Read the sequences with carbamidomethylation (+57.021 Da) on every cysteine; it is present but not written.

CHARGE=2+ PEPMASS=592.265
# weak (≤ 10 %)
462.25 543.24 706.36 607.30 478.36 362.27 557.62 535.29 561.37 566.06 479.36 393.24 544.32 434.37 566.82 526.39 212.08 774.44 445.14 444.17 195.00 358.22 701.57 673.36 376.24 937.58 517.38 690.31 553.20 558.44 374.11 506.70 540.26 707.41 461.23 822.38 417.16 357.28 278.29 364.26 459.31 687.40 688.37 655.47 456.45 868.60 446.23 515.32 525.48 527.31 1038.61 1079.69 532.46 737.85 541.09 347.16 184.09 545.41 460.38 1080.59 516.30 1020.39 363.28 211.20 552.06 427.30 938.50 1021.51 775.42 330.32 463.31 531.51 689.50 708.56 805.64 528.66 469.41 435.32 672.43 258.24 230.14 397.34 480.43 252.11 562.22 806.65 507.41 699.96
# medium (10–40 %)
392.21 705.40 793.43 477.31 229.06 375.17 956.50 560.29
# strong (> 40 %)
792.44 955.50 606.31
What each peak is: 362.27 -> y3 +SQK | 477.31 -> y4 +D | 606.31 -> y5 +E | 705.40 -> y6 +V | 792.44 -> y7 +S | 955.50 -> y8 +Y | 535.29 -> y9^2 +N | 229.06 -> b2 +NN | 392.21 -> b3 +Y | 822.38 -> b7 | 459.31 -> y4-H2O | 774.44 -> y7-H2O | 937.58 -> y8-H2O | 212.08 -> b2-NH3 | 374.11 -> b3-H2O | 375.17 -> b3-NH3 | 461.23 -> b4-H2O | 462.25 -> b4-NH3 | 560.29 -> b5-H2O | 690.31 -> b6-NH3 | 364.26 -> a3 | 363.28 -> y3+i | 376.24 -> b3-NH3+i | 393.24 -> b3+i | 463.31 -> b4-NH3+i | 607.30 -> y5+i | 706.36 -> y6+i | 793.43 -> y7+i | 956.50 -> y8+i
Proposed sequence: NNYSVEDSQK
P(correct): 99%
Alternative assignments: none
Modifications: none; Formula: C48H74N14O21; Calculated monoisotopic mass: 1182.5153 Da; From protein: Oligopeptidase F (pepF, Q600D5); Protein positions: 312-321; Taxon: Mesomycoplasma hyopneumoniae

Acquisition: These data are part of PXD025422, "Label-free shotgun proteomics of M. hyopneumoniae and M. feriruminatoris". Organisms in this study: Mesomycoplasma hyopneumoniae 232 and Mycoplasma feriruminatoris. Sample details: strain: 232; material: cells; medium: Hayflick medium without glucose with 0.5% sodium pyruvate; time: 48 h growth. Digestion was done with trypsin. Fragmentation was carried out by CID, with LTQ Orbitrap Velos as the instrument. Fragments were measured at unit resolution, so match them within 0.5 m/z.